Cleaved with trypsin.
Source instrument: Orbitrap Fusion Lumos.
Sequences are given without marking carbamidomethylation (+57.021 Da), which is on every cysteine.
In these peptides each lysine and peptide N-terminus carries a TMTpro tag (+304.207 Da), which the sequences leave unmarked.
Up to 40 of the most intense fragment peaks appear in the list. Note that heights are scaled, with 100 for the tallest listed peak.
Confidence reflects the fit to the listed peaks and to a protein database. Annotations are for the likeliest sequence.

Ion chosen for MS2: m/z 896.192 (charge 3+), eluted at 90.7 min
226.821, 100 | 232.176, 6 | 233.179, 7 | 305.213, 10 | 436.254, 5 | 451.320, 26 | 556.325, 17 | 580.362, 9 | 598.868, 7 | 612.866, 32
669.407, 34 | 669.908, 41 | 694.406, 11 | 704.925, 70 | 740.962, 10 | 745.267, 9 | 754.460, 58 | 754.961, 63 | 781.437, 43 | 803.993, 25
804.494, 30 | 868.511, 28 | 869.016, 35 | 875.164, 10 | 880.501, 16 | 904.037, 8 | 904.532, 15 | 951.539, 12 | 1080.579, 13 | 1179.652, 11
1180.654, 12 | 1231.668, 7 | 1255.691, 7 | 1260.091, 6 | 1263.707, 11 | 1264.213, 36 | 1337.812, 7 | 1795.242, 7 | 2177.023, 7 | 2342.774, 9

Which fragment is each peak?
451.320 -> y1+ +K; 580.362 -> y2+ +E; 694.406 -> y3+ +N; 781.437 -> y4+ +S; 880.501 -> y5+ +V; 951.539 -> y6+ +A; 1080.579 -> y7+ +E; 1179.652 -> y8+ +V; 436.254 -> b1+ +M; 556.325 -> b4++ +NKE; 612.866 -> b5++ +I; 1337.812 -> b6+ +L; 669.407 -> b6++; 704.925 -> b7++ +A; 754.460 -> b8++ +V; 803.993 -> b9++ +V; 868.511 -> b10++ +E; 904.037 -> b11++ +A; 305.213 -> whole tag; 669.908 -> b6++ isotope; 754.961 -> b8++ isotope; 804.494 -> b9++ isotope; 869.016 -> b10++ isotope; 904.532 -> b11++ isotope; 1180.654 -> y8+ isotope

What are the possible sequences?
MNKEILAVVEAVSNEK
Assignment confidence: confident